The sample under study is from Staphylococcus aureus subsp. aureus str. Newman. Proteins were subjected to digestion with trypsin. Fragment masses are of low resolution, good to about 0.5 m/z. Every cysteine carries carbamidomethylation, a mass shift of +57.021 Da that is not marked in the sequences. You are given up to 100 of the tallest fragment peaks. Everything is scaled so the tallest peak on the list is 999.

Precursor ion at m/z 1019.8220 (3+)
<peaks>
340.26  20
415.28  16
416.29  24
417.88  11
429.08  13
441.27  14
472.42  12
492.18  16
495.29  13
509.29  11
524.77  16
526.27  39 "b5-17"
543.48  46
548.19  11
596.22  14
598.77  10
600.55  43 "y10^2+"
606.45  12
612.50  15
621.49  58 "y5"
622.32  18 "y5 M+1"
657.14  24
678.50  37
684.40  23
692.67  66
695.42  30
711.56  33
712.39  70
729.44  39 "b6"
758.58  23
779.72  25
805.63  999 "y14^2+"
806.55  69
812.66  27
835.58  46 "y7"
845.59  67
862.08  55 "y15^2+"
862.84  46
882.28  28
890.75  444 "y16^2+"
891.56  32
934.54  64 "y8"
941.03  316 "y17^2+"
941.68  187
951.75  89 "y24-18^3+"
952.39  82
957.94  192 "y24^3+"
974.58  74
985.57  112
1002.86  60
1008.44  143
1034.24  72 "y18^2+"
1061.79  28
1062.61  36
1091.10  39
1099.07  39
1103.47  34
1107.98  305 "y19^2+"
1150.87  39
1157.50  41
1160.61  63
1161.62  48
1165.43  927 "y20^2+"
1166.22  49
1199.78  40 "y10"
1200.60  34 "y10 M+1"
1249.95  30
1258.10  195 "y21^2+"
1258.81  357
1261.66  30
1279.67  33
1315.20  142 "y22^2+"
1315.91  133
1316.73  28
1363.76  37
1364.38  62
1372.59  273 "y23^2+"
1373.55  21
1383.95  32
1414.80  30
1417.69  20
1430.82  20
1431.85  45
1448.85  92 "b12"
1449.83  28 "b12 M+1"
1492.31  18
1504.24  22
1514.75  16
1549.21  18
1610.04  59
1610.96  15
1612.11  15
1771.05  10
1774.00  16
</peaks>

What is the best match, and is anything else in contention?
DAQNNWDFWTGLPEALHQVTILMSDR
Match confidence: firm
Competing matches: none close

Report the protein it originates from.
Catalase-like protein (katB, Q9L4S2), residues 159 to 184; number of other genes with the same peptide: 13.

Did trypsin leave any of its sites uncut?
Zero.